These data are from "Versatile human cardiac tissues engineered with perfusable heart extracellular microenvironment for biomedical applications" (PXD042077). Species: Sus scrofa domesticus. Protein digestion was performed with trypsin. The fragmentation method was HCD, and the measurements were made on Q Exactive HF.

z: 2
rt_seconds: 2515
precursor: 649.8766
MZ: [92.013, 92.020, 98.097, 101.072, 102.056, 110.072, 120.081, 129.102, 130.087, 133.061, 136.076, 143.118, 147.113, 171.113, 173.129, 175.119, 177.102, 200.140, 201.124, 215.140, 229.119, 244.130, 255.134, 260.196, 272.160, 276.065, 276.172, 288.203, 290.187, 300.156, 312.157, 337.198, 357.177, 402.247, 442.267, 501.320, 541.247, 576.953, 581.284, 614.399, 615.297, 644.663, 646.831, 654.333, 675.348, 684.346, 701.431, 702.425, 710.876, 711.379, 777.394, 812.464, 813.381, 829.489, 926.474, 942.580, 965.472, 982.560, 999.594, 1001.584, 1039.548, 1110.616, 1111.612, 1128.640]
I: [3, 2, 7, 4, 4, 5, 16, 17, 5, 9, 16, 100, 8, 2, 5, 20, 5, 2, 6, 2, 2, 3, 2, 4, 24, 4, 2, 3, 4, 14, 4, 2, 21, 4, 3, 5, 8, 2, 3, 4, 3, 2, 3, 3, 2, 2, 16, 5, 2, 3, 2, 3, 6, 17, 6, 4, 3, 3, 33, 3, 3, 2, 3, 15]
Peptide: [+57.0215]-IEGLQSLVNLR, favoured
Identified fragments:
* 101.07 = immonium Q
* 102.06 = immonium E
* 143.12 = a1
* 171.11 = b1
* 173.13 = internal SL-CO
* 175.12 = y1
* 201.12 = internal SL
* 272.16 = a2
* 288.20 = y2
* 300.16 = b2
* 357.18 = b3
* 402.25 = y3
* 442.27 = internal LQSL
* 501.32 = y4
* 614.40 = y5
* 701.43 = y6
* 812.46 = y7-NH3
* 829.49 = y7
* 942.58 = y8
* 982.56 = y9-NH3
* 999.59 = y9
* 1111.61 = y10-NH3
* 1128.64 = y10